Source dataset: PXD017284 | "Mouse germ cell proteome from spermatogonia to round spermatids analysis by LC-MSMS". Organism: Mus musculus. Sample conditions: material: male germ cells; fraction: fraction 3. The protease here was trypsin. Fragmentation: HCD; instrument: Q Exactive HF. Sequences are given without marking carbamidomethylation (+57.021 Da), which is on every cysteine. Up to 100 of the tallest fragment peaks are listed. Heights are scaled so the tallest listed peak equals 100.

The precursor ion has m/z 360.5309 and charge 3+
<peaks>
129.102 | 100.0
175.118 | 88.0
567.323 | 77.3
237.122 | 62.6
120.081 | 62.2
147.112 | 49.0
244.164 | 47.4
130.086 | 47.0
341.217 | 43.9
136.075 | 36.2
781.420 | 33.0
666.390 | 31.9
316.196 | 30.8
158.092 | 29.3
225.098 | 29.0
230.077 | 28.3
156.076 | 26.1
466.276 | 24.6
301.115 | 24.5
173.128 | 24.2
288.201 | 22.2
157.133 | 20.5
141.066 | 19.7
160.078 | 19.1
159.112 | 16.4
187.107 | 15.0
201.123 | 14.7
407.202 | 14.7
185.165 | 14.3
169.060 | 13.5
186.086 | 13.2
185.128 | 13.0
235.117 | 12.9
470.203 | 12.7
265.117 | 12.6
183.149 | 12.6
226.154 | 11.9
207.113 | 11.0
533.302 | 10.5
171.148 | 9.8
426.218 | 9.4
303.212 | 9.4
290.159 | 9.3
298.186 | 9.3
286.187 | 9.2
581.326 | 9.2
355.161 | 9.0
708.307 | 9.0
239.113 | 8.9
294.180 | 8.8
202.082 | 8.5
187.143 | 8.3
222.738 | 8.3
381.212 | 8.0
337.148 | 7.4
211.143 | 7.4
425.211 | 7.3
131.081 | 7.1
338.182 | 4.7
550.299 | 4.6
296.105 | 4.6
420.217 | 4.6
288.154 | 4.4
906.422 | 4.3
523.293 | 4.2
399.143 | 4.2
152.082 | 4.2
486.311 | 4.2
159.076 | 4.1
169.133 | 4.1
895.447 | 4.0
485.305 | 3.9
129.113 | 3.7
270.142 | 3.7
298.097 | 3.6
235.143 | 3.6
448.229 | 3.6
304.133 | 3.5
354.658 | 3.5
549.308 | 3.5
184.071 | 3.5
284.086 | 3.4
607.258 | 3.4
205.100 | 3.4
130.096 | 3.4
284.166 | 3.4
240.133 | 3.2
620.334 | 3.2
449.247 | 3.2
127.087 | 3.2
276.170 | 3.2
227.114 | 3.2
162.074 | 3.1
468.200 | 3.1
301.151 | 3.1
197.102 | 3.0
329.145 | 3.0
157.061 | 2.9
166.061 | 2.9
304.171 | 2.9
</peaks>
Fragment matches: 129.113 R immonium | 136.075 Y immonium | 157.133 a2 | 158.092 y1-NH3 | 175.118 y1 | 185.128 b2 | 284.166 y4++ | 286.187 y2-NH3 | 301.115 int AND | 303.212 y2 | 329.145 int NDV | 448.229 y7++ | 449.247 y3-NH3 | 466.276 y3 | 549.308 y4-H2O | 550.299 y4-NH3 | 567.323 y4 | 666.390 y5 | 781.420 y6 | 895.447 y7
Proposed peptides:
1) LANDVTYKR (confidence 0.99)
Mods: none; Monoisotopic mass: 1078.5771 Da; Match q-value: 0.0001; Species: Mus musculus; Precursor neutral mass: 1078.571 Da